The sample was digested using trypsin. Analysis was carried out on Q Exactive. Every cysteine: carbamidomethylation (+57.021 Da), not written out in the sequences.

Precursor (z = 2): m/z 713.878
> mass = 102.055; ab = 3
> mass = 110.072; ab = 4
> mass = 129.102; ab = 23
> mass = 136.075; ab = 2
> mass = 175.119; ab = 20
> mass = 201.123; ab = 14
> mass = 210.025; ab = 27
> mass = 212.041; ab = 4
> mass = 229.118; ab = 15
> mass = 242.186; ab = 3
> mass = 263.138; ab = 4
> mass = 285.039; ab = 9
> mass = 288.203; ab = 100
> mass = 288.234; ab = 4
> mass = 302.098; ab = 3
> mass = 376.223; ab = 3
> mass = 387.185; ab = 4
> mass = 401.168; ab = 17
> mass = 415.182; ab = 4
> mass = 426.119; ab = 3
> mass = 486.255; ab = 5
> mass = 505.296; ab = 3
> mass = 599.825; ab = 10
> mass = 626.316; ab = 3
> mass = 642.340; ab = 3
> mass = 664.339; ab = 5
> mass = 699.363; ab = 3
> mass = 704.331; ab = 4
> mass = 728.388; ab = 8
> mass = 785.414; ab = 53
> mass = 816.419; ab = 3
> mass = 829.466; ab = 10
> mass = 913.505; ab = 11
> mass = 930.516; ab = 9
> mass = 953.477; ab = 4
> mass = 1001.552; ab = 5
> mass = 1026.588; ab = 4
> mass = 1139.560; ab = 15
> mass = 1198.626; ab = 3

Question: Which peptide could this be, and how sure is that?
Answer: VEGDLKGPEVDIR
Probability: 99%

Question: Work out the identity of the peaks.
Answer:
| m/z | ion |
|---|---|
| 102.06 | immonium E |
| 175.12 | y(1) |
| 201.12 | a(2) |
| 229.12 | b(2) |
| 242.19 | int(LK) |
| 288.20 | y(2) |
| 302.10 | int(EGD) |
| 401.17 | b(4) |
| 415.18 | int(EGDL) |
| 505.30 | y(9)-NH3(2+) |
| 599.83 | y(11)(2+) |
| 642.34 | b(6) |
| 664.34 | y(12)(2+) |
| 699.36 | b(7) |
| 728.39 | y(6) |
| 785.41 | y(7) |
| 913.51 | y(8) |
| 1026.59 | y(9) |
| 1139.56 | b(11) |
| 1198.63 | y(11) |

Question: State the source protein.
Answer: Neuroblast differentiation-associated protein AHNAK (AHNAK, Q09666), residues 2988 to 3000.